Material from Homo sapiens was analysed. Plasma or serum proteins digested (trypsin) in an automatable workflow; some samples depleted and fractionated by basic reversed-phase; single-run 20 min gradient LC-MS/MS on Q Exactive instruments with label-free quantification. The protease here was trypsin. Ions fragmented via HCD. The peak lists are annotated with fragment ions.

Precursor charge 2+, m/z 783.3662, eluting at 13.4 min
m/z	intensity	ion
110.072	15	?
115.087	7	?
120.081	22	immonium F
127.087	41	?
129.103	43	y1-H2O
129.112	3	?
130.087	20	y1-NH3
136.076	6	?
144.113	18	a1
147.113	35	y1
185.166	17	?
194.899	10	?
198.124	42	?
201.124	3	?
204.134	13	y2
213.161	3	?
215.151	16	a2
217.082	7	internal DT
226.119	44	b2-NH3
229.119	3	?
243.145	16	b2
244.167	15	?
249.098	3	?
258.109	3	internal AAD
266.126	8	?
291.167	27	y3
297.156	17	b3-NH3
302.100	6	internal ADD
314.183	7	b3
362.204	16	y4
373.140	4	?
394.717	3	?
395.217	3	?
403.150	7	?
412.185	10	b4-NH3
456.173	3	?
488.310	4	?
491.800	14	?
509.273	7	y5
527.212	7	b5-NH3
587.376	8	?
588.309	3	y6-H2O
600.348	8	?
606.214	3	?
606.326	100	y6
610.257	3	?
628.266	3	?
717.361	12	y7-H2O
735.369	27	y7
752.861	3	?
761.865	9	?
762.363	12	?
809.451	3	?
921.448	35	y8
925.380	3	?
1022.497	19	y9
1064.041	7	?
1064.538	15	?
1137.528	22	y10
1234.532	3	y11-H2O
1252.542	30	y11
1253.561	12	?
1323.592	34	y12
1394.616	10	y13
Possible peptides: {"[+43.0058]-KAADDTWEPFASGK": 0.98}
Mods: carbamylation on the N-terminus
Theoretical neutral mass: 1564.7158 Da
Error: +1.3 ppm
Backbone bonds with an ion: 13 of 13
Source protein: Transthyretin (TTR, P02766)
Position in protein: 55-68
Protein's organism: Homo sapiens
Measured neutral mass: 1564.718 Da